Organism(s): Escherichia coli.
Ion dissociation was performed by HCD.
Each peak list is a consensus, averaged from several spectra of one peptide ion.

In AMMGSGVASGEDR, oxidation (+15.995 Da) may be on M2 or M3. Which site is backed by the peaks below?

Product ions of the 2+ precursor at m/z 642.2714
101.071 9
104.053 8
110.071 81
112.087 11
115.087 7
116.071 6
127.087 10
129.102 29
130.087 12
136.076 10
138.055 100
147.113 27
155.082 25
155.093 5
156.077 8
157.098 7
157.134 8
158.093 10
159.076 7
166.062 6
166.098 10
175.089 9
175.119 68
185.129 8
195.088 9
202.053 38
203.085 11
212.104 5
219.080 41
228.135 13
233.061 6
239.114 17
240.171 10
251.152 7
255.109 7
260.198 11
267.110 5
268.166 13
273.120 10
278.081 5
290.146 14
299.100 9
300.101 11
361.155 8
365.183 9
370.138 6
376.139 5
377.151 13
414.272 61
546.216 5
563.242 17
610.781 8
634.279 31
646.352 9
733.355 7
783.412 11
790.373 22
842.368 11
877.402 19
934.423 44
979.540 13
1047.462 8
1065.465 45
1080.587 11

AM[Oxidation]MGSGVASGEDR, with M2 as the site. Evidence: b2 at 219.080 and y11 at 1065.465. Fits M2. Does not fit M3.

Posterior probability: 99%
Peak assignments: 175.12 (y1); 1065.47 (y11); 934.42 (y10); 219.08 (b2); 634.28 (y6); 155.08 (b2-CH4SO); 790.37 (y8); 877.40 (y9); 563.24 (y5); 290.15 (y2); 228.14 (internal GVA); 112.09 (imm(R-NH3)); 158.09 (y1-NH3); 273.12 (y2-NH3); 104.05 (imm(M)); 1047.46 (y11-H2O); 733.36 (y7); 546.22 (y5-NH3)